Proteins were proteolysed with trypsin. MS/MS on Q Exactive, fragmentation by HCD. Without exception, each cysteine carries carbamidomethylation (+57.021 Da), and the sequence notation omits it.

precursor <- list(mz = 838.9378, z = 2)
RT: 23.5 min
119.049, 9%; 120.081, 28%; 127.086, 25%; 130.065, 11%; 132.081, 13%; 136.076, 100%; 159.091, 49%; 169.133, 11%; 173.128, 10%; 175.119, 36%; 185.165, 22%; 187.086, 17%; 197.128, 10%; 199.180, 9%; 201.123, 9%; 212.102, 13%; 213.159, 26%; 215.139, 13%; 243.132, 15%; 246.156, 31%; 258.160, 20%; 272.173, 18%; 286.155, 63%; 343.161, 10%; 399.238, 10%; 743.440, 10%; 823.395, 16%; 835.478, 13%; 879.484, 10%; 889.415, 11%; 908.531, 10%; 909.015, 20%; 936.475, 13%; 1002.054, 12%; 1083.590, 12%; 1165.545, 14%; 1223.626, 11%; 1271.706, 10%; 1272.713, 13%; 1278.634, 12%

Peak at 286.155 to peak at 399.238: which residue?
The match is leucine or isoleucine (L/I): gap 113.083, residue mass 113.084.

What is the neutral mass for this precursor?
By the relation M = (m/z − 1.00728) × 2, M is 1675.861 Da.

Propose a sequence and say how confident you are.
1. VWILNDIYVAEDAR: 99%

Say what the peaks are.
136.076: imm. Y
159.091: imm. W
175.119: y1
246.156: y2
258.160: a2
286.155: b2
343.161: internal LND
399.238: b3
823.395: y7
936.475: y8
1165.545: y10
1278.634: y11

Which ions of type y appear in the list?
y1, y2, y7, y8, y10 and y11.

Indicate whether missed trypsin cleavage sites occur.
Missed sites: 0.

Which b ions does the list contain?
b2 and b3.